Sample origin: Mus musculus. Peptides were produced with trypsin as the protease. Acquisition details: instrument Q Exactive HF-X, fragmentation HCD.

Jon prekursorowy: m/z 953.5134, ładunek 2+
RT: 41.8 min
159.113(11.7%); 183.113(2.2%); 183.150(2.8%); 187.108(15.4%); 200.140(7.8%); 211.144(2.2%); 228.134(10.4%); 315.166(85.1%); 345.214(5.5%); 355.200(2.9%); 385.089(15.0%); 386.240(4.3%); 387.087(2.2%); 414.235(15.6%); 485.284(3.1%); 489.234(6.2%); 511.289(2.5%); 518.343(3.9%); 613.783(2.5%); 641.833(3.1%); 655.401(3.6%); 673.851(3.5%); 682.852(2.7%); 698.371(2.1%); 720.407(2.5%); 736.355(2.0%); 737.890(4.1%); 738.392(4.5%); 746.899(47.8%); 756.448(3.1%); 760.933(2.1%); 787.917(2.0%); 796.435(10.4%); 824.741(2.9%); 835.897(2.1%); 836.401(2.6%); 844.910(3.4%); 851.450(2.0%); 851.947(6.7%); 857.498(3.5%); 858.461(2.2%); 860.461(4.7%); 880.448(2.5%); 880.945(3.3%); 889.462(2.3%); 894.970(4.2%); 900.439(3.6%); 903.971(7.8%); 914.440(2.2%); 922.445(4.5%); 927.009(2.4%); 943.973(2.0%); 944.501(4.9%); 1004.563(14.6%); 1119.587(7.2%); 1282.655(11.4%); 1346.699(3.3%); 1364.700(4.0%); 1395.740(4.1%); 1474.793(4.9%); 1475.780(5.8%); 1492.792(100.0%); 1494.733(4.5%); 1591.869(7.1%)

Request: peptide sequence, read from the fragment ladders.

With a charge of 2+, the precursor at m/z 953.5134 amounts to 1905.012 Da as a neutral molecule.

y series, read from the C-terminus, starting from water plus a proton (19.018):
y ion 518.343: +499.325 = an unresolved gap
y ion 655.401: +137.058 = H
y ion 756.448: +101.047 = T
y ion 857.498: +101.050 = T
y ion 1004.563: +147.065 = F
y ion 1119.587: +115.024 = D
y ion 1282.655: +163.068 = Y
y ion 1395.740: +113.085 = L/I
y ion 1492.792: +97.052 = P
y ion 1591.869: +99.077 = V
From the final y ion to the full peptide (MH+): 314.15 = a mass that would fit Q + W

b series from the N-terminal end, starting value H+ (1.007):
b2 187.108: +186.101 = a mass that would fit S + V
b3 315.166: +128.058 = Q
b4 414.235: +99.069 = V
b5 511.289: +97.054 = P

Putting the steps together: {186.101}QVPLYDFTTH{499.325}. This is not a full sequence. L stands for leucine or isoleucine, which have the same mass.

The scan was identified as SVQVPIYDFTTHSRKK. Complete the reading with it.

186.101: SV, 186.100 by calculation
499.325: SRKK, 499.323 by calculation
Whole peptide: calculated 1905.011 Da, measured 1905.012.

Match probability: 0.99
Peak identities:
518.343	y4
655.401	y5
756.448	y6
857.498	y7
1004.563	y8
1119.587	y9
1282.655	y10
641.833	y10++
1395.740	y11
698.371	y11++
1492.792	y12
746.899	y12++
1591.869	y13
796.435	y13++
860.461	y14++
187.108	b2
315.166	b3
414.235	b4
511.289	b5
1474.793	y12-H2O
1475.780	y12-NH3
737.890	y12-H2O++
738.392	y12-NH3++
787.917	y13-NH3++
851.450	y14-H2O++
851.947	y14-NH3++
159.113	a2
386.240	a4
944.501	prec-H2O++
183.150	internal-PI-CO
200.140	internal-VQ-CO
211.144	internal-PI
228.134	internal-VQ
489.234	internal-PIYD